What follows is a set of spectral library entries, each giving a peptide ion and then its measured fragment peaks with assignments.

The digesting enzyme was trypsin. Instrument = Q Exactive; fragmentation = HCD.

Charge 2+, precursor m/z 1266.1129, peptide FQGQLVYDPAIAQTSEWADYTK
175.642 5
175.754 4
186.087 9 internal QG
248.161 4 y2
276.134 21 b2
297.119 7
299.171 19 internal GQL
314.146 8 internal QGQ
333.155 6 b3
350.182 9
370.246 3
382.209 4
398.240 12 internal GQLV
410.203 11
411.223 8 y3
427.230 6 internal QGQL
444.187 5 b4-NH3
461.214 17 b4
481.277 5 internal PAIAQ
492.247 6
509.273 13
526.240 8
529.277 6
539.261 4
545.311 3
546.305 10 a5
557.271 8 b5-NH3
560.280 5
562.337 4
574.298 18 b5
597.288 10 y5
628.346 8
639.317 3
645.373 8 a6
655.360 4 b6-H2O
656.341 11 b6-NH3
673.367 21 b6
676.329 4
737.360 3
783.367 13 y6
791.403 4
836.431 8 b7
912.408 5 y7
934.438 5 b8-NH3
951.457 17 b8
999.441 11 y8
1100.489 14 y9
1119.548 5 b10
1170.539 5
1211.531 4 y10-NH3
1228.548 11 y10
1232.630 6 b11
1299.586 42 y11
1412.671 10 y12
1483.708 4 y13
1491.755 8
1492.755 9
1534.793 4
1562.752 4 y14-H2O
1580.760 100 y14
1695.788 37 y15
1858.850 57 y16
1957.925 24 y17
2071.009 9 y18
Conf.: 0.99

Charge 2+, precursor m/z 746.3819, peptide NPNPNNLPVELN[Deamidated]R
120.081 15
129.103 17
136.076 12
173.128 8
175.119 29 y1
184.108 10 a2
185.092 10
195.077 21 b2-NH3
199.108 8
201.124 24
212.103 66 b2
213.087 45
219.116 8
225.099 8
227.102 10
230.114 10
249.108 8
291.109 7
292.092 19
309.119 25 b3-NH3
314.207 51
326.140 16 b3
326.175 8
385.247 12
413.175 10
415.221 8
427.292 18
433.237 7
457.728 36
498.330 9
514.268 11 y4-H2O
583.812 32 y10++
620.313 12
631.332 8 y5
632.332 8 y11-NH3++
662.347 12
682.354 12
688.356 28
727.411 45
728.401 64 y6
729.385 15
737.383 13 parent-H2O++
737.872 21 parent-NH3++
740.320 13
761.416 20
817.392 14
833.423 18
841.492 9 y7
869.357 13
874.511 11
903.457 9
914.448 92
954.546 8
955.526 10 y8
980.398 8
998.405 32
1002.562 9
1069.576 9 y9
1166.617 100 y10
1202.632 11 b11
1210.486 19
1239.614 18
1280.658 12 y11
1323.564 9
Conf.: 0.85
Lower-ranked matches: NPNPNN[Deamidated]LPVELNR	0.05